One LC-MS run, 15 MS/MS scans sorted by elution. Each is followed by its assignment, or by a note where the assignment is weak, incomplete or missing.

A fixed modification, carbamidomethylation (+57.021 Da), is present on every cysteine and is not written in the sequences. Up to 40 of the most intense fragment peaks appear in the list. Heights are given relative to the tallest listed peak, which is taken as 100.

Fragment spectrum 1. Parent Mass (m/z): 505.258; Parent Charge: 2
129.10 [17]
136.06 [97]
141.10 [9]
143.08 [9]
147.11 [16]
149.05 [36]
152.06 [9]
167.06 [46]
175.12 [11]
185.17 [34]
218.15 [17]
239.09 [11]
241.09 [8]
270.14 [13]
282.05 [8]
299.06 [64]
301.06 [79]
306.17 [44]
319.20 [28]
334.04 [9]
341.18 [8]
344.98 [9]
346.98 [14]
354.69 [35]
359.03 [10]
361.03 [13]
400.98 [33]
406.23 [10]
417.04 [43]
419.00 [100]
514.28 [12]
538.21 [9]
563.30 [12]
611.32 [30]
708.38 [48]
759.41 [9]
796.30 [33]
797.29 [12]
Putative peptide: SDVPPPNQR - likely
Marked peaks:
m/z 708.38: y6
m/z 306.17: y5^2
m/z 354.69: y6^2
m/z 611.32: y5
m/z 514.28: y4
m/z 175.12: y1

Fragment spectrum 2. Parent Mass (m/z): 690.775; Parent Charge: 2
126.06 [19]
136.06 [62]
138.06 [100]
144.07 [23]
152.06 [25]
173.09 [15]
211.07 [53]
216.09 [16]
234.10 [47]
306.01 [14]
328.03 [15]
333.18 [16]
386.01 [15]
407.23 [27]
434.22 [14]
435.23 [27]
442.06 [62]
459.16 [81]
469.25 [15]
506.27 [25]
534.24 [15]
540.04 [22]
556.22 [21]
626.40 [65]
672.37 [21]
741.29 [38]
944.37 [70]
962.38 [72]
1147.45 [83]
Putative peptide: no confident match

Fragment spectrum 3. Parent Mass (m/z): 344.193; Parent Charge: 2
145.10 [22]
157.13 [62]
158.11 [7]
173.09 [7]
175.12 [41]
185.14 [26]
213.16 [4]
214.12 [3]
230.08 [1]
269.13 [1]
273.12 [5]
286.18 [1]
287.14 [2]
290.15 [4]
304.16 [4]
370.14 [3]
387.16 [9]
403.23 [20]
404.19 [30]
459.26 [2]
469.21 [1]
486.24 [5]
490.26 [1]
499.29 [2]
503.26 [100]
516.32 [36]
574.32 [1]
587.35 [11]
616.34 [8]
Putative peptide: AAAAIDR - probable
Marked peaks:
m/z 175.12: y1
m/z 403.23: y3
m/z 616.34: y6
m/z 273.12: y2-NH3
m/z 290.15: y2
m/z 214.12: b3

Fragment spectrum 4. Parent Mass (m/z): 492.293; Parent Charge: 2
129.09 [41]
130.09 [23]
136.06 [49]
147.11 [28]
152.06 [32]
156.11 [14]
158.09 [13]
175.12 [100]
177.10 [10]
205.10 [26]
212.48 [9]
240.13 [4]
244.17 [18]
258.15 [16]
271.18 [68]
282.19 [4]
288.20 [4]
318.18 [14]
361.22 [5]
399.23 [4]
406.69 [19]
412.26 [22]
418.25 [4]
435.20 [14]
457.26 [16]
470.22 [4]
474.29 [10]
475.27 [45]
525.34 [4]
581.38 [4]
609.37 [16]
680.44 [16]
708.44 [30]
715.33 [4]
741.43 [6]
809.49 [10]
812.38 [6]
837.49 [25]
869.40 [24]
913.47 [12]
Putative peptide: none found

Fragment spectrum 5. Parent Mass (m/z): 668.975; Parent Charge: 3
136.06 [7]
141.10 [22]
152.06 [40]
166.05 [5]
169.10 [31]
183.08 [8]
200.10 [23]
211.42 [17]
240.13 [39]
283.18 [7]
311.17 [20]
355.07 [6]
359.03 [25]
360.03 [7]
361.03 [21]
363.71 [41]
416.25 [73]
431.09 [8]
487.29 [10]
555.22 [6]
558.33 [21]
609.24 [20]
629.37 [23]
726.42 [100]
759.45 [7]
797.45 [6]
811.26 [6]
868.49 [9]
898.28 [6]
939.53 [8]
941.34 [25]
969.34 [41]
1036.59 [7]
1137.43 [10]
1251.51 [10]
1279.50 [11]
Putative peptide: unassigned

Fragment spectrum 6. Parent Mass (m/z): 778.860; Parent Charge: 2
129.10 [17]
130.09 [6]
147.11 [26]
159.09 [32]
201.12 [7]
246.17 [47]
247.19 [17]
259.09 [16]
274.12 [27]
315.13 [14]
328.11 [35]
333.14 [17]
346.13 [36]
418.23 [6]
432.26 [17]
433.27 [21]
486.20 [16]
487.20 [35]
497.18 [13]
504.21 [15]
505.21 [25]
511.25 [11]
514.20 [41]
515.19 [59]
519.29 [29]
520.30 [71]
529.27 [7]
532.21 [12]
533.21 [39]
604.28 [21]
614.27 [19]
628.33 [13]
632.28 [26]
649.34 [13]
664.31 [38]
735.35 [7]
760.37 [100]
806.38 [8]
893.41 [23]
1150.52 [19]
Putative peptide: unassigned

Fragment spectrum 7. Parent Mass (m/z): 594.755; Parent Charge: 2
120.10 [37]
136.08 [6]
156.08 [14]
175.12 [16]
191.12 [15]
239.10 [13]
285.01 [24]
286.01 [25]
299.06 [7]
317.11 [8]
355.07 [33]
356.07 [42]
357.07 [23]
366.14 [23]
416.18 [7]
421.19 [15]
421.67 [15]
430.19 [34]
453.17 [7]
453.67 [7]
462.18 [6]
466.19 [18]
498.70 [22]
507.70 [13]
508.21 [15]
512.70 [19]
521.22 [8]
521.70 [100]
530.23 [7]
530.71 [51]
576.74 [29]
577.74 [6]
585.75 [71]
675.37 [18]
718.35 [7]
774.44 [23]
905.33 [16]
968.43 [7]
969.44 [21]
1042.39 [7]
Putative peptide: unidentified

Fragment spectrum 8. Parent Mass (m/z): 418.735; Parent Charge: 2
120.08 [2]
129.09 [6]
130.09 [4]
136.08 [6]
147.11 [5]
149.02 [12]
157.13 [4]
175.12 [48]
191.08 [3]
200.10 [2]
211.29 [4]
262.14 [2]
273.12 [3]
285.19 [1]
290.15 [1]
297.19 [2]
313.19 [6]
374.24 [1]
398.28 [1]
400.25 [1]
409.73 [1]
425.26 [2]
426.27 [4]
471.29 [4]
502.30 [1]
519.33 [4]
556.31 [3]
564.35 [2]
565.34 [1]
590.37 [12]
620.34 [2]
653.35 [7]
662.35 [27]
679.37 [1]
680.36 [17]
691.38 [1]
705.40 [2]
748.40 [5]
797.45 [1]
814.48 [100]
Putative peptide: none found

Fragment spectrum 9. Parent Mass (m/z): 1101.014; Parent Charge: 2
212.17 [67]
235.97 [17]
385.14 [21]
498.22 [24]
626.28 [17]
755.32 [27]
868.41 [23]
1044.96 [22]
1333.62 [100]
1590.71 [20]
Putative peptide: IPGDDLGAEPEDVASTETQEK - possible
Marked peaks:
m/z 1333.62: y12
m/z 498.22: b5
m/z 868.41: b9
m/z 385.14: int. PGDD
m/z 1590.71: y15

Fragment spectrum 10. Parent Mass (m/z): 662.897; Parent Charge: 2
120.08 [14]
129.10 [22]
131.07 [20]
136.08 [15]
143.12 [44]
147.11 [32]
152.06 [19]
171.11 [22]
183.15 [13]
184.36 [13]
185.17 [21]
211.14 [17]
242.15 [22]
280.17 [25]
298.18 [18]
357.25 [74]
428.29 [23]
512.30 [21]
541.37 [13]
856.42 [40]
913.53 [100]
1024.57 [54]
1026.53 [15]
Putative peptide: no peptide assigned

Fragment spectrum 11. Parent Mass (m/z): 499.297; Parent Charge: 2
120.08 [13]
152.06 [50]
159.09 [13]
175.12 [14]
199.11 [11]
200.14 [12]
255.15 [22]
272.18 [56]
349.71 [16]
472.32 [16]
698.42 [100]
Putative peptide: WLPELLAR - likely
Marked peaks:
m/z 698.42: y6
m/z 272.18: a2
m/z 349.71: y6^2
m/z 472.32: y4
m/z 175.12: y1
m/z 159.09: imm. W

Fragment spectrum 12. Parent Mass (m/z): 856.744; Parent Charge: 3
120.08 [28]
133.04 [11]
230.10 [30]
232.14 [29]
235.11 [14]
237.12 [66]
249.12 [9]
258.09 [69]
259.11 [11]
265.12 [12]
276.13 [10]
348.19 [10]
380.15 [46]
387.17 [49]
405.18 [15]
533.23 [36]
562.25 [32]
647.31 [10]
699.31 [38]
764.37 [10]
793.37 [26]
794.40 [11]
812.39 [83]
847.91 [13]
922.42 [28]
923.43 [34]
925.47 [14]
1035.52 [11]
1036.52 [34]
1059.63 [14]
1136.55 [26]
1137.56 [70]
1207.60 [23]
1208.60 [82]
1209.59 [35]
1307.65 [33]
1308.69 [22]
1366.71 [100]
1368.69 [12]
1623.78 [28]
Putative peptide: no peptide assigned
Several fragments fit a peptide of similar m/z: EFQVATLEFIGEDGR, 2+, precursor 855.92. Ions: y2 232.14, b3 405.18, y5 533.23, y8 922.42, y9 1035.52, y10 1136.55, y11 1207.60

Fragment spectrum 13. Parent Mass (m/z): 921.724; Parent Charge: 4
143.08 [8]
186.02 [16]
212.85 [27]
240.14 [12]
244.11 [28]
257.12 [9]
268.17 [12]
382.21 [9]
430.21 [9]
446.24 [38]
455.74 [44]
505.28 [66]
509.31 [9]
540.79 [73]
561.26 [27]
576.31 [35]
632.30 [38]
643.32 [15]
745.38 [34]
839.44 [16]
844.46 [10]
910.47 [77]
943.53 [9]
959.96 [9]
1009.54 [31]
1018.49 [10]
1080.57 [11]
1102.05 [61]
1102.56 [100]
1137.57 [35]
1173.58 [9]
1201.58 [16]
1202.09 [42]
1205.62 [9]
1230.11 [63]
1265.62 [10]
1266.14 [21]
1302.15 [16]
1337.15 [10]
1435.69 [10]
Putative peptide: none found
Several fragments fit a peptide of similar m/z: WGVSAAAPVAVAAAGGAAPAAAAEEKTEFDVVLADGGANK, 4+, precursor 920.97. Ions: b2 244.11, b4 430.21, y5 446.24, y6 561.26, y7 632.30, b7 643.32, b9 839.44, y9 844.46, b10 910.47, y12 1205.62

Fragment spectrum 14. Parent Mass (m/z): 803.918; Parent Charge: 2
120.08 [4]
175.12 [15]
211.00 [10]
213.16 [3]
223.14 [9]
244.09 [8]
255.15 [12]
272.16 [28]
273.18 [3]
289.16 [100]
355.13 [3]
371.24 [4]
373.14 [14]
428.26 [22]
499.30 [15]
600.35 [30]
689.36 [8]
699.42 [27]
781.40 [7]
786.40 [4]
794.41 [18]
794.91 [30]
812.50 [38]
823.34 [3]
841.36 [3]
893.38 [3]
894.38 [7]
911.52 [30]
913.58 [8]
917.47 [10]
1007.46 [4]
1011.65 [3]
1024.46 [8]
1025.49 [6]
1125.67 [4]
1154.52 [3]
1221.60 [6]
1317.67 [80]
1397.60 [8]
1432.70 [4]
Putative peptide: unknown
Several fragments fit a peptide of similar m/z: FTGANDYAAIEGADVVIVTAGVPR, 3+, precursor 802.75. Ions: y1 175.12, y3 371.24, y4 428.26, y5 499.30, y6 600.35, y8 812.50, y11 1125.67

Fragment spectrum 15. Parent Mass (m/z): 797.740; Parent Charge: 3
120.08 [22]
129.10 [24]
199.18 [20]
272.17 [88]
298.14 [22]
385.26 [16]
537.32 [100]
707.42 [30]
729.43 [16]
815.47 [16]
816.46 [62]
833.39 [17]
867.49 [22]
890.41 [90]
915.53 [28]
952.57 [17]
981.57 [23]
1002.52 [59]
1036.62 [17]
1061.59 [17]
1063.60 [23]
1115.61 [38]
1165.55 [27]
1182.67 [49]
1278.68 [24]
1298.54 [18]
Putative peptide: WVRPLQSILCTFGPETEETK - possible
Marked peaks:
m/z 890.41: y8
m/z 129.10: y1-H2O
m/z 120.08: imm. F
m/z 867.49: b7
m/z 1298.54: y11
m/z 833.39: y7

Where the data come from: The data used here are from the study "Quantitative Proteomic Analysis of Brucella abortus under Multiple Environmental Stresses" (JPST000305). The material is from Brucella abortus. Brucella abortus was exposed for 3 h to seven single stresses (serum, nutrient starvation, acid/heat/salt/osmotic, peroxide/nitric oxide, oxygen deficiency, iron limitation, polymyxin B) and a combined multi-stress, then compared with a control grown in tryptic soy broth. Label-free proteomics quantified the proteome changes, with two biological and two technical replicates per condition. The sample: strain: 104-M; material: cells. For digestion, trypsin was used. Spectra were acquired on Q Exactive.